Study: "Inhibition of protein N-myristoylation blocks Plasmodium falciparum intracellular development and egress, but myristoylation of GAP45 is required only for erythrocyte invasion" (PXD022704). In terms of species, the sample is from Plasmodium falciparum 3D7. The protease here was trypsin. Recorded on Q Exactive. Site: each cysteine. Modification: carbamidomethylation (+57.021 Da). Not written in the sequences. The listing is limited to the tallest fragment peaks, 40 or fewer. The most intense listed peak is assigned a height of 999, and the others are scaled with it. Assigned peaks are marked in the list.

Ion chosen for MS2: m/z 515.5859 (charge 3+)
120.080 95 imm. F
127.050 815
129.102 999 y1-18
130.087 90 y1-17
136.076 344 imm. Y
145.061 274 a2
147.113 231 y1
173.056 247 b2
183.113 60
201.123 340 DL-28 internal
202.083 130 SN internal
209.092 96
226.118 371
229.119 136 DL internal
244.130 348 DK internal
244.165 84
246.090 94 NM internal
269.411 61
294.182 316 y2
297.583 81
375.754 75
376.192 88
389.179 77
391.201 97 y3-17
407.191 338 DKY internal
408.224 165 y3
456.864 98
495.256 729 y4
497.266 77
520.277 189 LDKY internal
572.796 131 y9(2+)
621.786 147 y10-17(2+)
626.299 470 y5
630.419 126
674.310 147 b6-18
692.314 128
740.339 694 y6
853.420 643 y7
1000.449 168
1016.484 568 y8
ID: GDLDKYLNMSNFK 0.99
Mods: none; Chemical formula: C68H105N17O22S; Calculated mass: 1543.7341 Da; Error: +1.2 ppm; Explained intensity: 77%; Bond coverage: 10 of 12; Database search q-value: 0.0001; Protein: Cytoadherence linked asexual protein 9 (PF3D7_0935800, Q8I2G2); Position in protein: 69-81